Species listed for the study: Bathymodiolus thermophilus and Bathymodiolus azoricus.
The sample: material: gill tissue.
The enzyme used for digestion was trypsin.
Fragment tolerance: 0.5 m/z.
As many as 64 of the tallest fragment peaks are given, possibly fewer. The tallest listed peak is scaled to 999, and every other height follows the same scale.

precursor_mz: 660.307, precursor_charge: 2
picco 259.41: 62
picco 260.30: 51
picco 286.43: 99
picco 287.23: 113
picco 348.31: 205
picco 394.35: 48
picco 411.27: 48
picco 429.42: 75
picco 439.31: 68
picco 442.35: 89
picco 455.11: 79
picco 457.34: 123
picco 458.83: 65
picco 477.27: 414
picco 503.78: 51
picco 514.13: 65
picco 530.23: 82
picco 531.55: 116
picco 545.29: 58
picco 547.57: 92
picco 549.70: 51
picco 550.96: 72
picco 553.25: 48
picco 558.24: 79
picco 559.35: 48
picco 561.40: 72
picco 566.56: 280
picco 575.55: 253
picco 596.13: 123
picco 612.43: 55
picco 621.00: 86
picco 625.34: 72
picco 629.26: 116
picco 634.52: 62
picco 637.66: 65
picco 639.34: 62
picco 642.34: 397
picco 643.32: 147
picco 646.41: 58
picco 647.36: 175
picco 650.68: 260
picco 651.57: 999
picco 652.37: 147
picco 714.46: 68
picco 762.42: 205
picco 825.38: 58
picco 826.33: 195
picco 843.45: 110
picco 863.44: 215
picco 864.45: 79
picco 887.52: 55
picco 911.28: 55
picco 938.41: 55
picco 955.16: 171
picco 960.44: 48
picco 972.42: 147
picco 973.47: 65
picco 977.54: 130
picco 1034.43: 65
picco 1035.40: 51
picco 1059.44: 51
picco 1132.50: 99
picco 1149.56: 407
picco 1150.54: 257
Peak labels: y3 (348.31) | y4 (477.27) | y6 (647.36) | y7 (762.42) | y8 (863.44) | y9 (977.54) | y10 (1034.43) | y11 (1149.56) | y11++ (575.55) | b5 (457.34) | b6 (558.24) | b9 (843.45) | b10 (972.42) | b11 (1059.44) | y9-NH3 (960.44) | y11-NH3 (1132.50) | b5-H2O (439.31) | b9-H2O (825.38) | b9-NH3 (826.33) | parent-H2O++ (651.57) | y8 M+1 (864.45) | b10 M+1 (973.47) | y10 M+1 (1035.40) | y11 M+1 (1150.54)
Top candidate: AVDGNTDGIESNK
Confidence in the match: confident, 99%
Mods: none
Calculated mass: 1318.6001 Da
Share of listed intensity explained: 54%
Cleavages seen: 9 of 12
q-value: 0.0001